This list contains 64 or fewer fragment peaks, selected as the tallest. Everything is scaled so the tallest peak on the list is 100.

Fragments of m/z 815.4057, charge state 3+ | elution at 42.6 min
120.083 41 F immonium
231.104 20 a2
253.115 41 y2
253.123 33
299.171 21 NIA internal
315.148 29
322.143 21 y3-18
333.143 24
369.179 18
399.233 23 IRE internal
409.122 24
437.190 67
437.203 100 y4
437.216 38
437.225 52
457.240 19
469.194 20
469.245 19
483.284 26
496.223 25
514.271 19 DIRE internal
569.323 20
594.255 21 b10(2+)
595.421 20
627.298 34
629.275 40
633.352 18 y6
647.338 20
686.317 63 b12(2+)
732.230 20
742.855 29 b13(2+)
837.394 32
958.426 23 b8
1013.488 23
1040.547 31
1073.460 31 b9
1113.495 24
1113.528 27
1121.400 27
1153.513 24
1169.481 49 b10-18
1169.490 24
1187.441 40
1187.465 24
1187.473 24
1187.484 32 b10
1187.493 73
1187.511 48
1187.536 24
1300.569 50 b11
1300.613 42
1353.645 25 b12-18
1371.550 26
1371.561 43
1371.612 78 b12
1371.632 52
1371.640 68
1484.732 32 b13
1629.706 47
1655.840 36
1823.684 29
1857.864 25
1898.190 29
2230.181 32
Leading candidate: EEADIREDDNIAIIDVPVPSFS, fairly confident, 90%
Formula: C106H166N26O40 | Theoretical neutral mass: 2443.1755 Da | Error: +8.1 ppm | Explained intensity: 34% | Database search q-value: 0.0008 | Source protein: Integral membrane protein 2A (ITM2A, O43736) | Location: 113-134 | Taxon: Homo sapiens | Precursor neutral mass: 2443.195 Da | Order not fixed by the main ion series: E1-D8, I14-V16, P17-V18, P19-S20, F21-S22

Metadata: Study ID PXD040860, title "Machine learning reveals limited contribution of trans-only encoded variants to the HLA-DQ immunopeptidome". Sample origin: Homo sapiens. Sample details: run type: fraction series; strain: IHW09063; material: HLA-homozygous B lymphoblastoid cells; medium: RPMI with 15% fetal bovine serum and sodium pyruvate; extract: HLA-DQ-bound peptides (SPVL3 antibody affinity eluate); fraction: RP-HPLC fraction 25. Which protease was used? None; the peptides were measured undigested. Analysis was carried out on TripleTOF 5600.